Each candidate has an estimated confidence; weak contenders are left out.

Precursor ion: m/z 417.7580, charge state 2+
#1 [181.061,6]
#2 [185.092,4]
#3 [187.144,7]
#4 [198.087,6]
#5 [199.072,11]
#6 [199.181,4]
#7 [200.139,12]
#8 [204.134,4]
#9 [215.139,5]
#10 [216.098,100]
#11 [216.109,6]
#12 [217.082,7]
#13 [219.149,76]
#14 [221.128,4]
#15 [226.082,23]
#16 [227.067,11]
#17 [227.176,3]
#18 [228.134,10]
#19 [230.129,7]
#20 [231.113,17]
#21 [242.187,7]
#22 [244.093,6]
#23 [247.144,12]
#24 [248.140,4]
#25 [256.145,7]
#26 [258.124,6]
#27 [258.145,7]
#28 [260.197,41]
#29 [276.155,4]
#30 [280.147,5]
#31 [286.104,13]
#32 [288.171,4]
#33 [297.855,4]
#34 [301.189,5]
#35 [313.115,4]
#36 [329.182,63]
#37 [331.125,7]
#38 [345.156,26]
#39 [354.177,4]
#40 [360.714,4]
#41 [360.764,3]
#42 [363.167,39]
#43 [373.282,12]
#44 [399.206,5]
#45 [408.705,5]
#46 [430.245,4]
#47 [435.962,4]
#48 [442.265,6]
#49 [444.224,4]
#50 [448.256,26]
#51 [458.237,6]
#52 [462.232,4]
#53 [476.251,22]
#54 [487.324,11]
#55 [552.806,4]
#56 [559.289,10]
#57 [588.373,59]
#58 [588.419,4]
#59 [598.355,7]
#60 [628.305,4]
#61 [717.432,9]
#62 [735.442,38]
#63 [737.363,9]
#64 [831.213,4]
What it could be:
* VFTNIIK (prob. 99%)
Molecular formula: C40H67N9O10
Calculated monoisotopic mass: 833.5011 Da
Mass error: +0.4 ppm
Cleavages seen: 5 of 6
Taxon: Chlorobaculum tepidum
Precursor neutral mass: 833.501 Da
Order taken from the database: I6-K7
Peak labels: 219.149 [a2]; 329.182 [internal-TNI]; 588.373 [y5]; 260.197 [y2]; 363.167 [internal-FTN]; 735.442 [y6]; 345.156 [internal-FTN-18]; 476.251 [internal-FTNI]; 247.144 [b2]; 373.282 [y3]; 487.324 [y4]; 717.432 [y6-18]; 242.187 [y2-18]; 442.265 [internal-TNII]; 444.224 [b4-18]; 462.232 [b4]

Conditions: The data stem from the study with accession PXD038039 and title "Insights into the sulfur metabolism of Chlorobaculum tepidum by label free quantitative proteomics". The sample material stems from Chlorobaculum tepidum TLS. Conditions of this sample: material: whole cell lysate; time: 20 hours post incubation. The peptides come from proteins digested with trypsin. Fragmented by HCD.